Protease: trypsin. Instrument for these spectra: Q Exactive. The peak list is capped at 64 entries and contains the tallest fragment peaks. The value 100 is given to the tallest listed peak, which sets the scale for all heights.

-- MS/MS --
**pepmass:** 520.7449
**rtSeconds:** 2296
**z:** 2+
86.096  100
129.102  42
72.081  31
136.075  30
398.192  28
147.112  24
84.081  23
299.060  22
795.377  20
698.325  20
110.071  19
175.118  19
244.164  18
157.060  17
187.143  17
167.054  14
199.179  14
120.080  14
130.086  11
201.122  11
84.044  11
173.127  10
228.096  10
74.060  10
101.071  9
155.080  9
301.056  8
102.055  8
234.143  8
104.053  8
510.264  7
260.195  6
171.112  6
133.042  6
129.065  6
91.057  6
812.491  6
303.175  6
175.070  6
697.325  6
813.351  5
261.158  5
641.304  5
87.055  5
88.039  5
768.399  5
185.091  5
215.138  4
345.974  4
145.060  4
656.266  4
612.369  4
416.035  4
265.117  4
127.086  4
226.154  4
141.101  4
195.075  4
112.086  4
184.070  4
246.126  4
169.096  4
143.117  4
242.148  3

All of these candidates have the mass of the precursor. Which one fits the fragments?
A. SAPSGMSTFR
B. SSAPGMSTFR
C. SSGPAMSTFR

B

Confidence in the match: 99%
Explained peaks: 74.060 -> Imm-T, 104.053 -> Imm-M, 112.086 -> Imm-R-NH3, 120.080 -> Imm-F, 157.060 -> b2-H2O+, 175.070 -> b2+, 175.118 -> y1+, 228.096 -> b3-H2O+, 398.192 -> y7++, 510.264 -> y4+, 641.304 -> y5+, 698.325 -> y6+, 795.377 -> y7+